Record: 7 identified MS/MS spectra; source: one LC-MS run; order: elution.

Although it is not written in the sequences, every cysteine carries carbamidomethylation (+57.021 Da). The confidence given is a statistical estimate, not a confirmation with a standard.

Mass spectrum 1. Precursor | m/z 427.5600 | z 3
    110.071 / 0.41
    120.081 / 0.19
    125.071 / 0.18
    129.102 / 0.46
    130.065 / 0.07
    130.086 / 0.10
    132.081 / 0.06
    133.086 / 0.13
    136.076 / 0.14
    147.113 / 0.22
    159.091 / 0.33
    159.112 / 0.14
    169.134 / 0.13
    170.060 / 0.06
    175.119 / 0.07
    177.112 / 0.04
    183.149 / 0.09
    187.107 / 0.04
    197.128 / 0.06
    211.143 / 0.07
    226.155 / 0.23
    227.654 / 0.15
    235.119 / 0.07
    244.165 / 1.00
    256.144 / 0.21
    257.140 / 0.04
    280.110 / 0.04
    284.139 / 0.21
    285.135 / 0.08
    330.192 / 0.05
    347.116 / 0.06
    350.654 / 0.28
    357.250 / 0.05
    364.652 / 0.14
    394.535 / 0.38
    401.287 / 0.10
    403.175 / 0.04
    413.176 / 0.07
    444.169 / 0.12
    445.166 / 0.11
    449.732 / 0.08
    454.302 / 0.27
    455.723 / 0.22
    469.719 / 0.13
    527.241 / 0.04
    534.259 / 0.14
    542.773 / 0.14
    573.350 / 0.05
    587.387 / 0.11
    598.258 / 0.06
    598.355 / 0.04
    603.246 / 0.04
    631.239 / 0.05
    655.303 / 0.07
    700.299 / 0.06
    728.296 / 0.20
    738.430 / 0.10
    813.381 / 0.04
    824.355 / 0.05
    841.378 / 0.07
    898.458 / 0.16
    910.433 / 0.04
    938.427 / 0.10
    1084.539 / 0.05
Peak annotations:
147.113  y1 +K
244.165  y2 +P
357.250  y3 +L
454.302  y4 +P
227.654  y4²⁺
738.430  y6 +FH
898.458  y7 +C
449.732  y7²⁺
1084.539  y8 +W
542.773  y8²⁺
394.535  y9³⁺ +P
197.128  b2 +VP
129.102  y1-H2O
130.086  y1-NH3
226.155  y2-H2O
534.259  y8-NH3²⁺
169.134  a2
183.149  int. PL-CO
211.143  int. PL
235.119  int. HP
256.144  int. PW-CO
257.140  int. FH-CO
284.139  int. PW
285.135  int. FH
347.116  int. WC
444.169  int. PWC
445.166  int. CFH
631.239  int. WCFH
728.296  int. PWCFH
110.071  Imm-H
120.081  Imm-F
159.091  Imm-W
Peptide: VPWCFHPLPK (confident, 99%)
Chemical formula: C63H89N15O12S | Protein: Trefoil factor 2 (TFF2, Q03403) | Measured neutral mass: 1279.658 Da | Stretches of unproven order: F5-H6

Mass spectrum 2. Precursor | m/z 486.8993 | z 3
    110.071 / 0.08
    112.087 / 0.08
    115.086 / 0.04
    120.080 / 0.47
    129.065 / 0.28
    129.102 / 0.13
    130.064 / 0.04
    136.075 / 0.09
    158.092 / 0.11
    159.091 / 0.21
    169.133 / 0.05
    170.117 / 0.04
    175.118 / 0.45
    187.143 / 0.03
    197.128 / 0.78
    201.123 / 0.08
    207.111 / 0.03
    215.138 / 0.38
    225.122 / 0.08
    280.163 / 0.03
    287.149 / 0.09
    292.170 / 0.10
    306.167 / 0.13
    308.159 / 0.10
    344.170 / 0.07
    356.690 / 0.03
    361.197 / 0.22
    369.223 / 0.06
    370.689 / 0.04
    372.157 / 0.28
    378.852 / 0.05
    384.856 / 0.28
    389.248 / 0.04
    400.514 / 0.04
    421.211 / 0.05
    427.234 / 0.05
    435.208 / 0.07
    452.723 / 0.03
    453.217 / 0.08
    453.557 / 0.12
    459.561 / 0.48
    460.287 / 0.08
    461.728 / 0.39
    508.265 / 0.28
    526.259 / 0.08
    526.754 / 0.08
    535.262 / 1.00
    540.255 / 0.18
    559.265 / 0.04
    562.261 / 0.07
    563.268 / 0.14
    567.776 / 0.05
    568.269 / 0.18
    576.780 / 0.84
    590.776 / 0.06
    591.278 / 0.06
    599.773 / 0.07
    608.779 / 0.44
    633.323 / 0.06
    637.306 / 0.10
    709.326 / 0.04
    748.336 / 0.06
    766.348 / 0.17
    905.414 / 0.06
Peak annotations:
175.118  y1 +R
361.197  y2 +W
508.265  y3 +F
637.306  y4 +E
766.348  y5 +E
461.728  y6²⁺ +R
535.262  y7²⁺ +F
608.779  y8²⁺ +M(+15.99)
158.092  y1-NH3
344.170  y2-NH3
748.336  y5-H2O
905.414  y6-NH3
452.723  y6-H2O²⁺
453.217  y6-NH3²⁺
526.259  y7-H2O²⁺
526.754  y7-NH3²⁺
576.780  y8-CH4SO²⁺
599.773  y8-H2O²⁺
225.122  b2-H2O
372.157  b3-H2O
215.138  a2
562.261  int. FREE
112.087  Imm-R-NH3
120.080  Imm-F
159.091  Imm-W
Peptide: EIM(+15.99)FREEFWR (confident, 99%)
Chemical formula: C67H95N17O18S | Protein: Basement membrane-specific heparan sulfate proteoglycan core protein (HSPG2, P98160) | Measured neutral mass: 1457.676 Da | Stretches of unproven order: E1-I2

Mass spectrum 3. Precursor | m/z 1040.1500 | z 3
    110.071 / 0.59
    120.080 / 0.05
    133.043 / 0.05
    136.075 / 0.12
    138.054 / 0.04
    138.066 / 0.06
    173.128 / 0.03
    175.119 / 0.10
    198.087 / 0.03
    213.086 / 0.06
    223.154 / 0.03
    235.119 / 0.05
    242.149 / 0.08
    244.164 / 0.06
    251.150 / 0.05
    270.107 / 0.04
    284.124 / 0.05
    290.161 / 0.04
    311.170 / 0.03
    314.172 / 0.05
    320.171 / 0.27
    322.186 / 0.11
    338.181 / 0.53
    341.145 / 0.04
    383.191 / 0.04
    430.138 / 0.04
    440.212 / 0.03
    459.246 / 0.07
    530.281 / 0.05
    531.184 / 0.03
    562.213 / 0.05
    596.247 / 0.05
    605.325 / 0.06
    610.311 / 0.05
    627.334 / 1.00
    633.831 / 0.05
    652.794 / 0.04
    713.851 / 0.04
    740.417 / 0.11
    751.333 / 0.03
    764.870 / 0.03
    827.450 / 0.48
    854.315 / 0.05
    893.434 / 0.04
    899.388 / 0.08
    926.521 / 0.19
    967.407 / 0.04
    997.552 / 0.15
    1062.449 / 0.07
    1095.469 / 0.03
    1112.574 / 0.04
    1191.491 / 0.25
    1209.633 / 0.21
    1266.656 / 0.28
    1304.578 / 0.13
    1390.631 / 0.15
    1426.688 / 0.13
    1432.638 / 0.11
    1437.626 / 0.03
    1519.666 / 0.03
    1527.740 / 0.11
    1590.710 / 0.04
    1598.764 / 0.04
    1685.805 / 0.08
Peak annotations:
175.119  y1 +R
322.186  y2 +F
459.246  y3 +H
530.281  y4 +A
627.334  y5 +P
314.172  y5²⁺
740.417  y6 +I
827.450  y7 +S
926.521  y8 +V
997.552  y9 +A
1112.574  y10 +D
1209.633  y11 +P
605.325  y11²⁺
1266.656  y12 +G
633.831  y12²⁺
1426.688  y13 +C
713.851  y13²⁺
1527.740  y14 +T
1598.764  y15 +A
1685.805  y16 +S
1390.631  y25²⁺
338.181  b3 +SLH
899.388  b8
1062.449  b9 +Y
1191.491  b10 +E
596.247  b10²⁺
1304.578  b11 +L
652.794  b11²⁺
1432.638  b12 +Q
1519.666  b13 +S
1590.710  b14 +A
610.311  y5-NH3
320.171  b3-H2O
751.333  b13-H2O²⁺
173.128  a2
213.086  int. PD
223.154  int. LH-CO
235.119  int. HP
242.149  int. LQ
251.150  int. LH
270.107  int. GPD
284.124  int. PDA
341.145  int. GPDA
383.191  int. PDAV
430.138  int. CGPD
562.213  int. PSFDD
110.071  Imm-H
120.080  Imm-F
133.043  Imm-C(cam)
136.075  Imm-Y
Peptide: SLHPSFDDYELQSATCGPDAVSIPAHFR with an M+1 precursor (fairly confident, 90%)
Chemical formula: C137H201N37O45S | Protein: UPF0669 protein C6orf120 (C6orf120, Q7Z4R8) | Measured neutral mass: 3117.428 Da (M+1 peak) | Stretches of unproven order: S1-H3, P4-D8

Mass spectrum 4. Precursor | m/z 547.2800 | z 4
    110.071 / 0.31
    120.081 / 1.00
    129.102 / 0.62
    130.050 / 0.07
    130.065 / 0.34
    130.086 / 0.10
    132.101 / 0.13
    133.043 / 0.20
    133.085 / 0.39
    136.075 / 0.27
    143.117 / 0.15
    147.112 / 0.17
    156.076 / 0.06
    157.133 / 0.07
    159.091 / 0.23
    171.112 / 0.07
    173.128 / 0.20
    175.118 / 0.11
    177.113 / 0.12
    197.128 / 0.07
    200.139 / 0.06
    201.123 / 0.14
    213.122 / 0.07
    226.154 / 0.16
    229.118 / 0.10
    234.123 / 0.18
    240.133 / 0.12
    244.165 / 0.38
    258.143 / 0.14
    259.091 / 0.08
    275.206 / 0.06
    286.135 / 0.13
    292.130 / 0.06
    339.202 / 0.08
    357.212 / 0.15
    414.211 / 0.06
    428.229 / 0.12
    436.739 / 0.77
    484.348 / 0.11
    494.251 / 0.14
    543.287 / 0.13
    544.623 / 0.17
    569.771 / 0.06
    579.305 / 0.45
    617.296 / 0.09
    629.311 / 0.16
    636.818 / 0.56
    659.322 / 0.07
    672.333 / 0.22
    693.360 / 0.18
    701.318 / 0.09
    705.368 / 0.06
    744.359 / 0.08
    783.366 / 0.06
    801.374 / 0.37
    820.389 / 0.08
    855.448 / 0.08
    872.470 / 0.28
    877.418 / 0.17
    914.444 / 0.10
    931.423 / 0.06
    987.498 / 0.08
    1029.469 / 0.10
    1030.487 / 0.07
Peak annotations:
147.112  y1 +K
244.165  y2 +P
872.470  y7
436.739  y7²⁺
987.498  y8 +D
494.251  y8²⁺
579.305  y10²⁺ +GL
636.818  y11²⁺ +D
693.360  y12²⁺ +L
258.143  b2 +KE
357.212  b3 +V
543.287  b4 +W
672.333  b5 +E
801.374  b6 +E
129.102  y1-H2O
130.086  y1-NH3
226.154  y2-H2O
855.448  y7-NH3
428.229  y7-NH3²⁺
240.133  b2-H2O
339.202  b3-H2O
783.366  b6-H2O
143.117  int. GL-CO
171.112  int. GL
201.123  int. EV-CO
229.118  int. EV
259.091  int. EE
629.311  int. PNRFN
120.081  Imm-F
159.091  Imm-W
Peptide: KEVWEELDGLDPNRFNPK (confident, 99%)
Chemical formula: C98H148N26O31 | Protein: Nucleobindin-1 (NUCB1, Q02818) | Measured neutral mass: 2185.091 Da | Stretches of unproven order: K1-E2, G9-L10, P12-N16

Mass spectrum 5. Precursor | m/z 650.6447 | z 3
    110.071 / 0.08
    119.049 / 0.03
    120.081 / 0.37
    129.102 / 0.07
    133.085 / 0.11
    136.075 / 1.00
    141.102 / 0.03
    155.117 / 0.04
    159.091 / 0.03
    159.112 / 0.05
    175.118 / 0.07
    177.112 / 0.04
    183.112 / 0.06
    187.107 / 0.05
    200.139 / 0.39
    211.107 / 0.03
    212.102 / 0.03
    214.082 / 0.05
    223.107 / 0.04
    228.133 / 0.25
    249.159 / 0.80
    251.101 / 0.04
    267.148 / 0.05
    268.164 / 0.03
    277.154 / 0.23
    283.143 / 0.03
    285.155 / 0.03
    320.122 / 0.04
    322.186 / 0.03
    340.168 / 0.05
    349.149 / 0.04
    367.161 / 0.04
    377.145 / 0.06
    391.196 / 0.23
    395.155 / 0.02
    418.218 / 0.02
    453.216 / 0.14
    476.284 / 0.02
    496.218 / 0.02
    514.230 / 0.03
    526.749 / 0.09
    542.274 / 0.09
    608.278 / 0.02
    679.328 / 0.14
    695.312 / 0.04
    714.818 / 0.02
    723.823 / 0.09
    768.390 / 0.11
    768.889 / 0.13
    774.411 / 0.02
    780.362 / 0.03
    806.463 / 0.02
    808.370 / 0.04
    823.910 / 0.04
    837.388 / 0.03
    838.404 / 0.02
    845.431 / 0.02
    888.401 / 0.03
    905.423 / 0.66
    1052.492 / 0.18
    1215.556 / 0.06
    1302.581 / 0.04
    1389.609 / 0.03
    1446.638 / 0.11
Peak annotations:
175.118  y1 +R
322.186  y2 +F
542.274  y4 +GY
679.328  y5 +H
340.168  y5²⁺
808.370  y6 +E
905.423  y7 +P
453.216  y7²⁺
1052.492  y8 +F
526.749  y8²⁺
1215.556  y9 +Y
608.278  y9²⁺
1302.581  y10 +S
1389.609  y11 +S
695.312  y11²⁺
1446.638  y12 +G
723.823  y12²⁺
780.362  y13²⁺ +I
837.388  y14²⁺ +N
277.154  b2 +YI
391.196  b3 +N
888.401  b15²⁺
714.818  y12-H2O²⁺
249.159  a2
200.139  int. IN-CO
223.107  int. SY-CO
228.133  int. IN
251.101  int. SY
285.155  int. NIG
395.155  int. GSSY
110.071  Imm-H
120.081  Imm-F
136.075  Imm-Y
Peptide: YINIGSSYFPEHGYFR (confident, 99%)
Chemical formula: C93H124N22O25 | Protein: Multimerin-2 (MMRN2, Q9H8L6) | Measured neutral mass: 1948.912 Da | Stretches of unproven order: Y1-I2, G13-Y14

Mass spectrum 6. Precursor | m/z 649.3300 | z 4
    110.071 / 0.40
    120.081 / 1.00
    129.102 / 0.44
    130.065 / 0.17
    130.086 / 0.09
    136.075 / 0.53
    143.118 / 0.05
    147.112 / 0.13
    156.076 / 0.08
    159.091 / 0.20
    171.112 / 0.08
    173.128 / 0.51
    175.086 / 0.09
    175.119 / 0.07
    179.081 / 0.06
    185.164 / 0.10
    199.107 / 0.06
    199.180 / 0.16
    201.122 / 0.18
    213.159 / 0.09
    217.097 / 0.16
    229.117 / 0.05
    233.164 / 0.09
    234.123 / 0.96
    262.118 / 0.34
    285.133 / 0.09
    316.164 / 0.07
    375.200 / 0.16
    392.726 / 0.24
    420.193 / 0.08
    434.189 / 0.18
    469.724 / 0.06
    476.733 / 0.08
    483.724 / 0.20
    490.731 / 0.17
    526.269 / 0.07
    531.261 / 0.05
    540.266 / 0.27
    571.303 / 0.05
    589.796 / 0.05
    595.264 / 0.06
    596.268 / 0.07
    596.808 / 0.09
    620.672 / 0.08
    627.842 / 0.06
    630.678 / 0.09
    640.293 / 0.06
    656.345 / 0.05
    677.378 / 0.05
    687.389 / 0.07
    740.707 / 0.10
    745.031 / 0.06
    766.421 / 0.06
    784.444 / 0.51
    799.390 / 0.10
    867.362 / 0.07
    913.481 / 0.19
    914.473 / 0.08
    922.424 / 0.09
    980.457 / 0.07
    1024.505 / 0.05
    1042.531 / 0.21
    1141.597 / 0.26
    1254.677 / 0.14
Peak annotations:
147.112  y1 +K
687.389  y5
784.444  y6 +P
392.726  y6²⁺
913.481  y7 +E
1042.531  y8 +E
1141.597  y9 +V
571.303  y9²⁺
1254.677  y10 +I
627.842  y10²⁺
677.378  y11²⁺ +V
740.707  y19³⁺
262.118  b2 +NF
375.200  b3 +L
129.102  y1-H2O
130.086  y1-NH3
1024.505  y8-H2O
234.123  a2
143.118  int. LG-CO
171.112  int. LG
185.164  int. VI-CO
201.122  int. VE-CO
213.159  int. VI
229.117  int. VE
285.133  int. FH
110.071  Imm-H
120.081  Imm-F
159.091  Imm-W
Peptide: NFLGTATHDFHVIVEEPPRWTK (fairly confident, 90%)
Chemical formula: C120H176N32O33 | Protein: Neural cell adhesion molecule L1-like protein (CHL1, O00533) | Measured neutral mass: 2593.291 Da | Stretches of unproven order: N1-F2, G4-H11, P18-T21

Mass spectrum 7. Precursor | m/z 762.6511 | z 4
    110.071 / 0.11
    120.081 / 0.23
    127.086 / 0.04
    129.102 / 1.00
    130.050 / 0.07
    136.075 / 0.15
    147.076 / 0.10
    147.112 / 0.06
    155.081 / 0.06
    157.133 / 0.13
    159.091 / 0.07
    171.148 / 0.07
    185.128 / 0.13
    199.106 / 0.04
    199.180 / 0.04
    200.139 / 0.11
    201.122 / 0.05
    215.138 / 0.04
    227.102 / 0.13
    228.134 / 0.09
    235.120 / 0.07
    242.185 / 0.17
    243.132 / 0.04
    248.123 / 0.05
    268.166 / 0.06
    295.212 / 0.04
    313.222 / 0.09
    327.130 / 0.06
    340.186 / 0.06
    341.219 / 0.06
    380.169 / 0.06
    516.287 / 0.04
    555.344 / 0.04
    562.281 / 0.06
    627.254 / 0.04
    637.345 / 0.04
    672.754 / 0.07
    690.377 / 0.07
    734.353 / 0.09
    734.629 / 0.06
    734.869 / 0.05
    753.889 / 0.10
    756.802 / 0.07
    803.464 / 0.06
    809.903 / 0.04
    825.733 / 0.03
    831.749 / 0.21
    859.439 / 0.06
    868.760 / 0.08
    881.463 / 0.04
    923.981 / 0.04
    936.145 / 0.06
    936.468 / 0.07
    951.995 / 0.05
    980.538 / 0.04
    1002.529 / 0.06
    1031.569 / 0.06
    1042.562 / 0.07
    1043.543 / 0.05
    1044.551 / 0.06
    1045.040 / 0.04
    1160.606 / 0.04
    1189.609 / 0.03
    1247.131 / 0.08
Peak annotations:
147.076  y1 +Q
248.123  y2 +T
562.281  y5 +KGE
690.377  y6 +K
803.464  y7 +I
1031.569  y9 +DI
516.287  y9²⁺
1160.606  y10 +E
637.345  y11²⁺ +I
809.903  y14²⁺ +SEE
859.439  y15²⁺ +V
951.995  y17²⁺ +GK
1002.529  y18²⁺ +T
1247.131  y22²⁺
831.749  y22³⁺
936.145  y25³⁺ +AIE
242.185  b2 +LK
313.222  b3 +A
555.344  b5 +IE
881.463  b8 +PND
1044.551  b9 +Y
130.050  y1-NH3
1189.609  y21-H2O²⁺
295.212  b3-H2O
327.130  int. PND
340.186  int. IEP
136.075  Imm-Y
Peptide: LKAIEPNDYTGKVSEEIEDIIKKGETQ (confident, 99%)
Chemical formula: C133H219N33O48 | Protein: Gamma-glutamylcyclotransferase (GGCT, O75223) | Measured neutral mass: 3046.575 Da | Stretches of unproven order: L1-K2, I4-E5, P6-D8, G11-K12, S14-E16, D19-I20, K23-E25

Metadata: The sample was sourced from Homo sapiens. Sample details: material: urine; clinical group: healthy; extract: protein fraction (ultrafiltration retentate, digested); fraction: fraction 7-9; method: LC-MS/MS, Q Exactive. Fragmentation used: HCD.